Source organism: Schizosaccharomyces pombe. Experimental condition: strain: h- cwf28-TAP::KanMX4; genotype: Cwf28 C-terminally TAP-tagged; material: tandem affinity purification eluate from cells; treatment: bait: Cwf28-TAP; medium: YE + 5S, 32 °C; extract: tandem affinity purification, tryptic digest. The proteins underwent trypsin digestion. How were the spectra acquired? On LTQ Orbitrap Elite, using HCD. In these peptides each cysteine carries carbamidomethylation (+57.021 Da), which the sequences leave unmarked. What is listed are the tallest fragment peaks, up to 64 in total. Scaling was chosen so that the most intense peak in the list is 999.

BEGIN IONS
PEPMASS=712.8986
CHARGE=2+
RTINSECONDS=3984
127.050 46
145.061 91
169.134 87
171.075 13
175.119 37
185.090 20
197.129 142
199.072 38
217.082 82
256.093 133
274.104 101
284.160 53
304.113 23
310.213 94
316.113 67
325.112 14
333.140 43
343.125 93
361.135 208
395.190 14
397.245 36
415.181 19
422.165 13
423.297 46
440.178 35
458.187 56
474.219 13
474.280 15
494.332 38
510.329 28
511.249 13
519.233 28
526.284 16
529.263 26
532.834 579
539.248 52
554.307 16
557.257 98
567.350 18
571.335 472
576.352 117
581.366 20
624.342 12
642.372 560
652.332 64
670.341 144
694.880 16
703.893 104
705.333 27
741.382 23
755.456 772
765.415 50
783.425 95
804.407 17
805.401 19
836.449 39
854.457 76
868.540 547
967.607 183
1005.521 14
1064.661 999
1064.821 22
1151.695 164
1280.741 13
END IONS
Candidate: GSESPVILAPWLR [0.99]
Chemical formula: C66H105N17O18; Theoretical neutral mass: 1423.7823 Da; Precursor mass error: +0.2 ppm; Explained intensity: 94%; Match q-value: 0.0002; Neutral mass: 1423.783 Da; Stretches of unproven order: G1-S2, W11-L12
Fragment annotation:
127.050	b2-H2O
145.061	b2
169.134	int(PV-CO)
175.119	y1
185.090	int(SP)
197.129	int(PV)
199.072	int(SE-H2O)
217.082	int(SE)
256.093	b3-H2O
274.104	b3
284.160	int(SPV)
304.113	int(SES)
310.213	int(PVI)
333.140	a4
343.125	b4-H2O
361.135	b4
397.245	int(SPVI)
423.297	int(PVIL)
440.178	b5-H2O
458.187	b5
474.280	y3
494.332	int(PVILA)
529.263	a6
532.834	y9++
539.248	b6-H2O
554.307	y4-NH3
557.257	b6
567.350	y10-H2O++
571.335	y4
576.352	y10++
642.372	y5
652.332	b7-H2O
670.341	b7
703.893	precursor-H2O++
755.456	y6
765.415	b8-H2O
783.425	b8
836.449	b9-H2O
854.457	b9
868.540	y7
967.607	y8
1064.661	y9
1151.695	y10
1280.741	y11